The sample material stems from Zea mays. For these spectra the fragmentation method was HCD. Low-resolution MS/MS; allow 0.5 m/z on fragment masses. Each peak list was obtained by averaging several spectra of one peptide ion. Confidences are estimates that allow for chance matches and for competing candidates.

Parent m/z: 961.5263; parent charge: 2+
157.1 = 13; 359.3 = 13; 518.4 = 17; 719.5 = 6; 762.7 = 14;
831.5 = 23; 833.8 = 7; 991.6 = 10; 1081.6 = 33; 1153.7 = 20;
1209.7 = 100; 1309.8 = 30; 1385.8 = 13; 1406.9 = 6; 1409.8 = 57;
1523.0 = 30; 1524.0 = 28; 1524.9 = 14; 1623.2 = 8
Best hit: SNVVLTVGALHQADSAALR
Confidence in the match: high, 90%
Modified residues: none | Formula: C82H140N26O27 | Bonds covered: 6 of 18 | Order not shown by the fragments: S1-V4, T6-V7, G8-A9, L10-H11, Q12-A16, A17-R19
Assignments: y1-H2O (157.1), y3 (359.3), y8 (831.5), y10 (1081.6), y12 (1209.7), y14 (1409.8), y15 (1523.0), y15 13C (1524.0)